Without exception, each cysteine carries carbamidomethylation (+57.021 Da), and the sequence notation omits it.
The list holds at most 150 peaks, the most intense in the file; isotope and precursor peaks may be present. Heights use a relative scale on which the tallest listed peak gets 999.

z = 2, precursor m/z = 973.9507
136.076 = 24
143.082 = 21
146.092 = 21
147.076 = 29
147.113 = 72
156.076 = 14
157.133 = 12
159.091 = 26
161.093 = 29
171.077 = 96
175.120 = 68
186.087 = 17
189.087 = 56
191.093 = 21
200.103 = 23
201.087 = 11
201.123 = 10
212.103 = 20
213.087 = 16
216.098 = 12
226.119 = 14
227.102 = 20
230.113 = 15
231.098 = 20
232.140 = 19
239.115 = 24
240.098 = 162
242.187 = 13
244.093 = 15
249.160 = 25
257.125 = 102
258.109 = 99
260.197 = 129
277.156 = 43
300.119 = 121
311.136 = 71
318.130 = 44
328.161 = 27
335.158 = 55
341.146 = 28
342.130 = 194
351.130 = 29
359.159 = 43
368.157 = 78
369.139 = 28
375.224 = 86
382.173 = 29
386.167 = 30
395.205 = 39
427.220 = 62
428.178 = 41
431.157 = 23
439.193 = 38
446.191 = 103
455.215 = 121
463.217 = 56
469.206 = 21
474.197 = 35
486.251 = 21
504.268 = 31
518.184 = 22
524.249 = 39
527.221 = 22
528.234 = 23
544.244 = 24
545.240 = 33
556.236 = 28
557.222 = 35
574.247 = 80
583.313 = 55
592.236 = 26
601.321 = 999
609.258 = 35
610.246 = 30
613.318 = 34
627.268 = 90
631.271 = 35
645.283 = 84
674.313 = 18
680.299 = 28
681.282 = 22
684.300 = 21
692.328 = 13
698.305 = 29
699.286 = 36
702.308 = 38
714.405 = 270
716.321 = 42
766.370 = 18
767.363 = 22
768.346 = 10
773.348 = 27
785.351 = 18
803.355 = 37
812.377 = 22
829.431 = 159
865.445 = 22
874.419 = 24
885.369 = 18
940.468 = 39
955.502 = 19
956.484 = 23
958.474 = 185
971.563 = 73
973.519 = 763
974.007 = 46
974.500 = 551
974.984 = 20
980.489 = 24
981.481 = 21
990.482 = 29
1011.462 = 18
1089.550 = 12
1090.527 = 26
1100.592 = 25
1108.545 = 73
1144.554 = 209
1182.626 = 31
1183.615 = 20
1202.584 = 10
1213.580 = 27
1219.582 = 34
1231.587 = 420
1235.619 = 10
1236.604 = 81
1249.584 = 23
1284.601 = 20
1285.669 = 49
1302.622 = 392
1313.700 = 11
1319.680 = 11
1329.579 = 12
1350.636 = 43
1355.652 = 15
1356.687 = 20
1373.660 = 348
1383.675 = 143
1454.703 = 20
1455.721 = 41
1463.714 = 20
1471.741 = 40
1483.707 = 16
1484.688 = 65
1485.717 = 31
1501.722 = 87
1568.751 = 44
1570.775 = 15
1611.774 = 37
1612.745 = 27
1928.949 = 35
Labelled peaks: 147.11 y1 +K, 260.20 y2 +I, 375.22 y3 +D, 504.27 y4 +E, 601.32 y5 +P, 714.41 y6 +L, 829.43 y7 +D, 958.47 y8 +E, 1144.55 y9 +W, 1231.59 y10 +S, 1302.62 y11 +A, 1373.66 y12 +A, 1501.72 y13 +Q, 189.09 b2 +ST, 318.13 b3 +E, 446.19 b4 +Q, 574.25 b5 +Q, 645.28 b6 +A, 716.32 b7 +A, 803.36 b8 +S, 242.19 y2-H2O, 583.31 y5-H2O, 940.47 y8-H2O, 1213.58 y10-H2O, 1284.60 y11-H2O, 1355.65 y12-H2O, 1483.71 y13-H2O, 1484.69 y13-NH3, 1611.77 y14-H2O, 1612.75 y14-NH3, 171.08 b2-H2O, 300.12 b3-H2O, 428.18 b4-H2O, 556.24 b5-H2O, 557.22 b5-NH3, 627.27 b6-H2O, 698.31 b7-H2O, 785.35 b8-H2O, 161.09 a2, 143.08 int AA, 200.10 int QA, 212.10 int AAS-H2O, 213.09 int TE-H2O, 227.10 int PE, 230.11 int AAS, 231.10 int TE, 240.10 int EQ-H2O, 257.13 int QQ, 258.11 int EQ, 328.16 int QQA, 341.15 int TEQ-H2O, 342.13 int PED, 359.16 int TEQ, 368.16 int EQQ-H2O, 386.17 int EQQ, 431.16 int WED, 455.22 int EDLP, 474.20 int ASWE, 544.24 int WEDL, 159.09 imm(W)
Peptide: STEQQAASWEDLPEDIK [99%]
Mods: none
Elemental formula: C83H127N21O33
Calculated mass: 1945.8905 Da
Explained intensity: 59%
Cleavages seen: 15 of 16
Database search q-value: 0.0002
From protein: FeS cluster assembly protein SufB (sufB, A0ABY3Z8R3)
Species: Streptomyces rimosus
Observed mass: 1945.887 Da
Residues whose order the peaks leave open: S1-T2

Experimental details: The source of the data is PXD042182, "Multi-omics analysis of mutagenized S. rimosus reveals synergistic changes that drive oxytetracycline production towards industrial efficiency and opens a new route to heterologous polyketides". The specimen is from Streptomyces rimosus subsp. rimosus. Sample conditions: material: cells. Protein cleavage by trypsin. Spectrometer: Q Exactive HF. Charge deconvolution was applied to those fragments whose charge was readable.